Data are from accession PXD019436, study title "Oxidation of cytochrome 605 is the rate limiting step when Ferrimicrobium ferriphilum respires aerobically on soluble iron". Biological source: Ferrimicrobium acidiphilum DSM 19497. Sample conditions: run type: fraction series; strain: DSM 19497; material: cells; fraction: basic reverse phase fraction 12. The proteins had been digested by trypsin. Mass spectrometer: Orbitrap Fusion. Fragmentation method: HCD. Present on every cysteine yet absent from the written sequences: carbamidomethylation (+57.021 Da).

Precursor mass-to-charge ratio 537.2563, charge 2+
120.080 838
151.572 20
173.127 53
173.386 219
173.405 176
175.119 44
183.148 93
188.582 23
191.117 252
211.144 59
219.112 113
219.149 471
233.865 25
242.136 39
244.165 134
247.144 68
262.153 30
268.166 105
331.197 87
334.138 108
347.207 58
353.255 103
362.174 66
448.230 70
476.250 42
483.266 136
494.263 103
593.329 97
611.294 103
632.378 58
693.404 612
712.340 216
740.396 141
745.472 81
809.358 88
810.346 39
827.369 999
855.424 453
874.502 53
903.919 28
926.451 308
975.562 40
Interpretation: FVDTYWSR
Match confidence: firm
Molecular formula: C51H68N12O14 | Theoretical neutral mass: 1072.4978 Da | Cleavages seen: 6 of 7 | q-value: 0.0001 | Observed mass: 1072.498 Da | Stretches of unproven order: F1-V2
Peak labels: 120.080 immonium F, 175.119 y1, 219.149 a2, 247.144 b2, 262.153 y2, 362.174 b3, 448.230 y3, 611.294 y4, 712.340 y5, 809.358 y6-H2O, 810.346 y6-NH3, 827.369 y6
Probably co-isolated: FADFVYSPK, charge 2, m/z 537.27; its peaks: 219.112 b2, 244.165 y2, 331.197 y3, 334.138 b3, 494.263 y4, 593.329 y5, 740.396 y6, 855.424 y7